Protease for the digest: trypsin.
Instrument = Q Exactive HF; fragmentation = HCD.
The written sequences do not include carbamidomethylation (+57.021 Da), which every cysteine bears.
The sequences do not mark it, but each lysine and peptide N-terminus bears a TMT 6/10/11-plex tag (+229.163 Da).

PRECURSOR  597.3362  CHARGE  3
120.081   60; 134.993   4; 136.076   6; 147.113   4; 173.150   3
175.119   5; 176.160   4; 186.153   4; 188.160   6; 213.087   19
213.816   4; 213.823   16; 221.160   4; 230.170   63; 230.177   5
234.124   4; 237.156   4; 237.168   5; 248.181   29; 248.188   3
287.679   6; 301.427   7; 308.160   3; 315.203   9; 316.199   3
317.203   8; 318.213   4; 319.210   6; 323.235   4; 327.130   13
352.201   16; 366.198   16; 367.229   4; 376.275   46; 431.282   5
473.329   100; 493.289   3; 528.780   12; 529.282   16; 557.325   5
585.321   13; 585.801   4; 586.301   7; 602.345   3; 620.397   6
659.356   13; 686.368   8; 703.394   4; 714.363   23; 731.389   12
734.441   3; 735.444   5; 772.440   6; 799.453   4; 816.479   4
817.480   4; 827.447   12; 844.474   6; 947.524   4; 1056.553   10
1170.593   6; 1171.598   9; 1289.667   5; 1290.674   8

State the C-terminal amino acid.
It is lysine (K).

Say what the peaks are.
ion	m/z
y1	376.275
y2	473.329
y2++	237.168
y3	620.397
y4	734.441
b1	317.203
b2++	237.156
b3	602.345
b4	731.389
b4++	366.198
b5	844.474
b7	1056.553
b7++	528.780
b8	1170.593
b8++	585.801
b3-NH3	585.321
b4-NH3	714.363
b5-NH3	827.447
a4	703.394
a5	816.479
internal PD	213.087
internal PDN	327.130
Imm-F	120.081
whole tag	230.170
b7++ iso1	529.282
a5 iso1	817.480

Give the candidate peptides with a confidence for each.
1. SREELPDNFPK | confident, 99%

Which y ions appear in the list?
y1, y2, y3 and y4.

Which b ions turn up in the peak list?
b1, b2, b3, b4, b5, b7 and b8.

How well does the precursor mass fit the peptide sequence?
The calculated m/z comes out at 597.3331, for an error of +5.1 ppm.